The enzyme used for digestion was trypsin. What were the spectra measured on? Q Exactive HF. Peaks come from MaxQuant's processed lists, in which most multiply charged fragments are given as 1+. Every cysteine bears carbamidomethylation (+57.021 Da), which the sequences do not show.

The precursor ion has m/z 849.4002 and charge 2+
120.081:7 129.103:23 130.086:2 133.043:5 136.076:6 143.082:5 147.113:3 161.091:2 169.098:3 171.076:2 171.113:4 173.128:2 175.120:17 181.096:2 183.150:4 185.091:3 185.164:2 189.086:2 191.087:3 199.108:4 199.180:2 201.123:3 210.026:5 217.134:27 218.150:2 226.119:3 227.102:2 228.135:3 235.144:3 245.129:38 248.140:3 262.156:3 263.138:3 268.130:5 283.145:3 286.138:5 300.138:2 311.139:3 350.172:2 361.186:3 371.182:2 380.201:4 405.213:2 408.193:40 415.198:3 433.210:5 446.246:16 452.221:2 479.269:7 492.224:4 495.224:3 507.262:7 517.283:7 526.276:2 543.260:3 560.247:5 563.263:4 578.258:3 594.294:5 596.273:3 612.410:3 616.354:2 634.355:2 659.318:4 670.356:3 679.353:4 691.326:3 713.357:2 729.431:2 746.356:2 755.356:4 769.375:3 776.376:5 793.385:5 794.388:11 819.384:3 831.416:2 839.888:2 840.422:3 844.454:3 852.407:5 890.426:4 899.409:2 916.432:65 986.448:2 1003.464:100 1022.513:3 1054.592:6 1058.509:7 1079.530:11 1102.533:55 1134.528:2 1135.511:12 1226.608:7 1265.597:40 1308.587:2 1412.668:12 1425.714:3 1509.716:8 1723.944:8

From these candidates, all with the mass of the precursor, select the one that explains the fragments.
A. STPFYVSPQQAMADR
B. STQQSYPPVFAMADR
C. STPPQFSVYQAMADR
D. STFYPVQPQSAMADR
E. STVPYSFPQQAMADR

(A)

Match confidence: 99%
Ions assigned: 120.081 is imm(F), 136.076 is imm(Y), 161.091 is a2, 171.076 is b2-H2O, 171.113 is internal TP-CO, 175.120 is y1, 181.096 is internal TP-H2O, 185.091 is internal SP, 189.086 is b2, 199.108 is internal TP, 217.134 is internal PF-CO, 226.119 is internal PQ, 235.144 is internal YV-CO, 245.129 is internal PF, 263.138 is internal YV, 268.130 is b3-H2O, 283.145 is internal FY-CO, 286.138 is b3, 311.139 is internal FY, 350.172 is internal YVS, 361.186 is y3, 405.213 is a4, 408.193 is internal PFY, 415.198 is b4-H2O, 433.210 is b4, 492.224 is y4, 507.262 is internal PFYV, 543.260 is y10-NH3(2+), 563.263 is y5, 578.258 is b5-H2O, 594.294 is internal PFYVS, 596.273 is b5, 691.326 is y6, 746.356 is y13-H2O(2+), 755.356 is y13(2+), 819.384 is y7, 899.409 is y8-NH3, 916.432 is y8, 986.448 is y9-NH3, 1003.464 is y9, 1102.533 is y10, 1265.597 is y11, 1412.668 is y12, 1509.716 is y13